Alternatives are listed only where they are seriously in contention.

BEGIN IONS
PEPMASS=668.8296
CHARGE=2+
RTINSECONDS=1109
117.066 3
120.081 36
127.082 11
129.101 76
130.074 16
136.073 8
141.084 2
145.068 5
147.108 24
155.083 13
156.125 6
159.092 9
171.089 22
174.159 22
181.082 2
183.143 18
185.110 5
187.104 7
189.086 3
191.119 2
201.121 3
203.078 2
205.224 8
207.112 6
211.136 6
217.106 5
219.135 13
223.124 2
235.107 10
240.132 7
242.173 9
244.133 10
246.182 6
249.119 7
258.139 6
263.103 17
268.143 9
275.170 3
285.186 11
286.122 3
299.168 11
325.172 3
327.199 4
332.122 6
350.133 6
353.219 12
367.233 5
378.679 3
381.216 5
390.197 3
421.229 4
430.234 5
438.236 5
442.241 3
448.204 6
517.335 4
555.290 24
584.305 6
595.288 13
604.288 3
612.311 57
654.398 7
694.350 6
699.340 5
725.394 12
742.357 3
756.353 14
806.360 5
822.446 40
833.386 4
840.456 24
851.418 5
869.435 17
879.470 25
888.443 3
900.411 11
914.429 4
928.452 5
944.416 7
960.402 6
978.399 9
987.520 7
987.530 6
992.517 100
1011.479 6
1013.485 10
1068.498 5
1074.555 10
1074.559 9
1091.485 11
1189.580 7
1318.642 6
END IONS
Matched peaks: y1-H2O 129.101, y8-H2O 822.446, F immonium 120.081, y8 840.456, b2 263.103, y11^2+ 595.288, b10 1091.485, a2 235.107, y10 1074.559, b9 978.399, y6 654.398, y11 1189.580, y9 987.530, b9-H2O 960.402, y2 246.182, b3-H2O 332.122, b3 350.133, y5 517.335
Proposed sequence: FDSFGEHSALVK, 0.99
Modified residues: none
Mass error: -0.9 ppm
Backbone bonds with an ion: 8 of 11
Residues the ladder does not order: G5-E6, S8-A9, V11-K12

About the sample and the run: Peptides were produced with trypsin as the protease.